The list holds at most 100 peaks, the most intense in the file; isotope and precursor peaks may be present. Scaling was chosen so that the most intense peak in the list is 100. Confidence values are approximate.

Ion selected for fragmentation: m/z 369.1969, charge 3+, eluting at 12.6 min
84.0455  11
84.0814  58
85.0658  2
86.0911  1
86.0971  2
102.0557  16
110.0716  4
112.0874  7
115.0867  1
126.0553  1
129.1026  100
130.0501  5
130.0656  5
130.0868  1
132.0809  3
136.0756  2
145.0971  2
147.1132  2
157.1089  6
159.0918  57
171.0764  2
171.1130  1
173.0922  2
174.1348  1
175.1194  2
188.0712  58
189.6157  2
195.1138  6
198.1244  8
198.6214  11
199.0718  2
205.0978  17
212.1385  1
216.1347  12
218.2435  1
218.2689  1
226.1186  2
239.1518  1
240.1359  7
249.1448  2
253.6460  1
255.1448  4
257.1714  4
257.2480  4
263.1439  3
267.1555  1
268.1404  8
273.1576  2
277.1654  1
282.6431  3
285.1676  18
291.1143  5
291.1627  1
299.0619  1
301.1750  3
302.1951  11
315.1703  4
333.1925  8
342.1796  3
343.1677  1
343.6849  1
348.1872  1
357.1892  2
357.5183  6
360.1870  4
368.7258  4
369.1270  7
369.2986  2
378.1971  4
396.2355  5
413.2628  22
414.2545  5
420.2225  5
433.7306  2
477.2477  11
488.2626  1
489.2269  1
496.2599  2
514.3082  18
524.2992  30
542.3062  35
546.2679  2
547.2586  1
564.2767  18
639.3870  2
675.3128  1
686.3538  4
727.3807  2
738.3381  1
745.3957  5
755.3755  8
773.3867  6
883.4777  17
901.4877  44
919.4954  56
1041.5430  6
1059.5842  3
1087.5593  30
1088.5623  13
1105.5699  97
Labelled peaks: y(1) = 205.0978 | y(2) = 333.1925 | y(3) = 420.2225 | y(4) = 477.2477 | y(5) = 564.2767 | y(5)(2+) = 282.6431 | b(2) = 285.1676 | b(3) = 413.2628 | b(4) = 542.3062 | b(5)(2+) = 315.1703 | b(6) = 686.3538 | b(6)(2+) = 343.6849 | b(7) = 773.3867 | b(8) = 901.4877 | y(5)-18 = 546.2679 | y(5)-17 = 547.2586 | y(6)-18 = 675.3128 | b(2)-18 = 267.1555 | b(2)-17 = 268.1404 | b(3)-17 = 396.2355 | b(3)-17(2+) = 198.6214 | b(4)-18 = 524.2992 | b(4)-17(2+) = 263.1439 | b(7)-18 = 755.3755 | b(7)-18(2+) = 378.1971 | b(8)-18 = 883.4777 | a(2) = 257.1714 | a(4) = 514.3082 | a(7) = 745.3957 | prec = 1105.5699 | int(GSK-18) = 255.1448 | int(GSK) = 273.1576 | int(SGSK) = 360.1870 | E-18 immonium = 84.0455 | K-17 immonium = 84.0814 | E immonium = 102.0557 | R-17 immonium = 112.0874 | W immonium = 159.0918
First choice: RQKESGSKW
Est. probability: 0.99
Elemental formula: C47H76N16O15; Calculated mass: 1104.5676 Da; Bonds covered: 7 of 8; Source protein: Protein O-glucosyltransferase 1 (POGLUT1, Q8NBL1); Position in protein: 24-32; Species: Homo sapiens; Neutral mass: 1104.569 Da

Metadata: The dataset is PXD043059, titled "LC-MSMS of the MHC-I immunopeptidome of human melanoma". Sample source (organism): Homo sapiens. Sample conditions: extract: MHC class I immunoprecipitated peptides. No protease digestion was performed before the peptides were measured. Instrument of acquisition: orbitrap.